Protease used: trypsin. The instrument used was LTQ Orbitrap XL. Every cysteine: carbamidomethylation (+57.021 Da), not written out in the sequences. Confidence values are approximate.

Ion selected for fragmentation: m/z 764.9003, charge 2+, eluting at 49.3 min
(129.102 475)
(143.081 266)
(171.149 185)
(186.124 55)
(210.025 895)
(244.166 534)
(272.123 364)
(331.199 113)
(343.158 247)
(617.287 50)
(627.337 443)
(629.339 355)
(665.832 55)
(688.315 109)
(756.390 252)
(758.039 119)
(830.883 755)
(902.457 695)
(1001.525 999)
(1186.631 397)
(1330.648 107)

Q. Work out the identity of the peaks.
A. y2 +PK = 244.166, y3 +S = 331.199, y6 +NGD = 617.287, y7 +A = 688.315, y9 +TL = 902.457, y10 +V = 1001.525, y12 +GK = 1186.631, y13(2+) +A = 629.339, b2 +AA = 143.081, b3 +E = 272.123, b4 +A = 343.158, b7 +GKV = 627.337, y1-H2O = 129.102, prec-NH3(2+) = 756.390, int. GK = 186.124

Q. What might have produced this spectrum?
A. AAEAGKVTLANGDSPK
Confidence: very strong

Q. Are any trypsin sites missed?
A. Yes: after K6 (1 in all).

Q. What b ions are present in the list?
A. b2, b3, b4 and b7.

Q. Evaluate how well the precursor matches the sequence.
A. Theoretical m/z = 764.9019, thus error = -2.1 ppm.

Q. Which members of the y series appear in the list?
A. y2, y3, y6, y7, y9, y10, y12 and y13.